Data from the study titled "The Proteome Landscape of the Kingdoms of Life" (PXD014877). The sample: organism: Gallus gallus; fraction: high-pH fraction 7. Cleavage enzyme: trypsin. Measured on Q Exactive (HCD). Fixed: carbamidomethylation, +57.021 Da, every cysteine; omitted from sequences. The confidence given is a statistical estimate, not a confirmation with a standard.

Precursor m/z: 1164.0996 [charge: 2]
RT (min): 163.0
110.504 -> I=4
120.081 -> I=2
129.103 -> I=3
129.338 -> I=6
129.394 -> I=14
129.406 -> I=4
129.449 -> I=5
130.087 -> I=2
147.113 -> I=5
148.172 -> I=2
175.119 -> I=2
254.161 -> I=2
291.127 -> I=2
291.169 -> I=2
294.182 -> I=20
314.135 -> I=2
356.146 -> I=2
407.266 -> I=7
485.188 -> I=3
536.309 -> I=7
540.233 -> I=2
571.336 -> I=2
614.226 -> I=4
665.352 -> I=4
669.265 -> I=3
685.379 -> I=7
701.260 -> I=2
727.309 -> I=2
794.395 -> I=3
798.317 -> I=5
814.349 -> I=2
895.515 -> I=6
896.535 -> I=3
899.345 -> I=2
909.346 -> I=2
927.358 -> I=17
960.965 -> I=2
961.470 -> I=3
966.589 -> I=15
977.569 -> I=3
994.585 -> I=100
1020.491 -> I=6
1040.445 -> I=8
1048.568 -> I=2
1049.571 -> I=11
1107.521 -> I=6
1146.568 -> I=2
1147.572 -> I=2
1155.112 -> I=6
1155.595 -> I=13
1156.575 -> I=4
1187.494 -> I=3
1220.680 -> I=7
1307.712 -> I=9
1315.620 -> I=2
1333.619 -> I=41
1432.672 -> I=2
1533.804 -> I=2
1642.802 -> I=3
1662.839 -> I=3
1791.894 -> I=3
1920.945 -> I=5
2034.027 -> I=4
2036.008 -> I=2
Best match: RPAFVNPLVPESPEEEEIFK, probability 0.99
PTMs: none | Precursor mass error: +0.1 ppm | Share of listed intensity explained: 69% | Precursor neutral mass: 2326.185 Da | Stretches of unproven order: R1-P2, A3-V5, P7-L8, P10-E11, P13-E14
Annotation:
y(1): 147.113
y(2): 294.182
y(3): 407.266
y(4): 536.309
y(5): 665.352
y(6): 794.395
y(8): 1020.491
y(9): 1107.521
y(11): 1333.619
b(2): 254.161
b(5): 571.336
b(6): 685.379
b(8): 895.515
b(9): 994.585
b(11): 1220.680
b(12): 1307.712
b(14): 1533.804
b(15): 1662.839
b(16): 1791.894
b(17): 1920.945
b(17)(2+): 960.965
b(18): 2034.027
y(1)-H2O: 129.103
y(1)-NH3: 130.087
a(9): 966.589
precursor-NH3(2+): 1155.595
PES internal: 314.135
PEE internal: 356.146
PEEE internal: 485.188
PESPE internal: 540.233
imm F: 120.081
b(17)(2+) iso1: 961.470